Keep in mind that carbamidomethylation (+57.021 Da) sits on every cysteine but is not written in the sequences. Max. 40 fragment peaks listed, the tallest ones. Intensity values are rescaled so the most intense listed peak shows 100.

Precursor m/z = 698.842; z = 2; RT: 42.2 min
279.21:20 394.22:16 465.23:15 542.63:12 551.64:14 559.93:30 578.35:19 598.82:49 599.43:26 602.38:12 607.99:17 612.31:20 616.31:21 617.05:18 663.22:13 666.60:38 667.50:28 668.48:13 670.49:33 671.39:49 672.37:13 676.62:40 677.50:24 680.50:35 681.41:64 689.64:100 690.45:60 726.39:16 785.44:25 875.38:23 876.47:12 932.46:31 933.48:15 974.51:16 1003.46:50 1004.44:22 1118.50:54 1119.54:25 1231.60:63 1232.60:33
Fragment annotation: 279.21 -> y2 | 394.22 -> y3 | 465.23 -> y4 | 612.31 -> y5 | 726.39 -> y6 | 671.39 -> b6 | 785.44 -> b7 | 932.46 -> b8 | 1003.46 -> b9 | 1118.50 -> b10 | 559.93 -> b10 2+ | 1231.60 -> b11 | 616.31 -> b11 2+ | 689.64 -> p-H2O 2+ | 672.37 -> b6 13C | 933.48 -> b8 13C | 1004.44 -> b9 13C | 1119.54 -> b10 13C | 1232.60 -> b11 13C
Assignment: LRACGLNFADLM[Oxidation] 99%
Molecular formula: C59H97N17O18S2
Intensity explained: 52%
Bond coverage: 6 of 11
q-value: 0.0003

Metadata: Spectra from Orbitrap Fusion ETD, fragmentation method CID. Fragment masses are of low resolution, good to about 0.5 m/z. The peptides are synthetic standards.